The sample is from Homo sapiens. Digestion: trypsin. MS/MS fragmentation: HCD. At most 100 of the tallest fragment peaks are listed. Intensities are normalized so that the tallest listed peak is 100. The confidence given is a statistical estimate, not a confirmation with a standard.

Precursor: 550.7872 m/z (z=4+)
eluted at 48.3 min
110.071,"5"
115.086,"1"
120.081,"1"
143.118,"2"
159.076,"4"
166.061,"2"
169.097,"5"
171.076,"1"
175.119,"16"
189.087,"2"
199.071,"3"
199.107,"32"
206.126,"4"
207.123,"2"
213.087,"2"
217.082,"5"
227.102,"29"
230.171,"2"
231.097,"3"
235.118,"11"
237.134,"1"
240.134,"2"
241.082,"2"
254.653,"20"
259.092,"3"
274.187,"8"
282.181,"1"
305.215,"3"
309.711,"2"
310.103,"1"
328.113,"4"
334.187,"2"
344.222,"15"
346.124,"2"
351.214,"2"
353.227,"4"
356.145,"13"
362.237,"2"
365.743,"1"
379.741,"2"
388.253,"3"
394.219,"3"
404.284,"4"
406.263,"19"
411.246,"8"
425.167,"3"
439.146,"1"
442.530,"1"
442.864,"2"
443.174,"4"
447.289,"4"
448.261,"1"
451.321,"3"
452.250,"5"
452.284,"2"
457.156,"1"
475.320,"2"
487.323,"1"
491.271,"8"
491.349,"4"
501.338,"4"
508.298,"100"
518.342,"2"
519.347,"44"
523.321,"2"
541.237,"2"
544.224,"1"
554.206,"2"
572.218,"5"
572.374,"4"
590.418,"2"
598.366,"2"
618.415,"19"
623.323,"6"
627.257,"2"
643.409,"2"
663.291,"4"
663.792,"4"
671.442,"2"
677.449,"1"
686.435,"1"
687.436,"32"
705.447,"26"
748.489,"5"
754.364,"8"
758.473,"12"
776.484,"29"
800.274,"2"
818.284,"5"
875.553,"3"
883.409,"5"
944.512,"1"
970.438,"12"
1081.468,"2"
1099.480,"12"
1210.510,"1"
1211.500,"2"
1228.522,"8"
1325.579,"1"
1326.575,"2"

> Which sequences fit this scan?
#1 [+304.2071]-TLVSAVPEESEMDPHVR - firm

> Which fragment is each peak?
110.071 is imm(H); 159.076 is int. SA; 175.119 is y1; 189.087 is int. ES-28; 199.071 is int. ES-18; 199.107 is int. PE-28; 206.126 is y3(2+); 207.123 is int. PH-28; 213.087 is int. DP; 217.082 is int. ES; 227.102 is int. PE; 231.097 is int. EE-28; 235.118 is int. PH; 237.134 is int. HV; 241.082 is int. EE-18; 254.653 is y4(2+); 259.092 is int. EE; 274.187 is y2; 305.215 is intact tag; 328.113 is int. EES-18; 334.187 is int. PHV; 346.124 is int. EES; 356.145 is int. PEE; 394.219 is y3-17; 406.263 is b1; 411.246 is y3; 442.530 is y11(3+); 442.864 is y11(3+) M+1; 443.174 is int. PEES; 491.271 is y4-17; 491.349 is a2; 501.338 is b2-18; 508.298 is y4; 519.347 is b2; 541.237 is y9-18(2+); 572.218 is int. PEESE; 590.418 is a3; 618.415 is b3; 623.323 is y5; 663.291 is y11(2+); 663.792 is y11(2+) M+1; 677.449 is a4; 687.436 is b4-18; 705.447 is b4; 748.489 is a5; 754.364 is y6; 758.473 is b5-18; 776.484 is b5; 875.553 is b6; 883.409 is y7; 970.438 is y8; 1081.468 is y9-18; 1099.480 is y9; 1210.510 is y10-18; 1211.500 is y10-17; 1228.522 is y10; 1325.579 is y11; 1326.575 is y11 M+1

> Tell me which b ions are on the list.
b1, b2, b3, b4, b5 and b6.

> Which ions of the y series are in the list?
y1, y2, y3, y4, y5, y6, y7, y8, y9, y10 and y11.

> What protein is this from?
Dedicator of cytokinesis protein 7 (DOCK7, Q96N67), residues 98 to 114.

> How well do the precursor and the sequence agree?
The theoretical value, m/z 550.7864, yields a relative error of +1.4 ppm.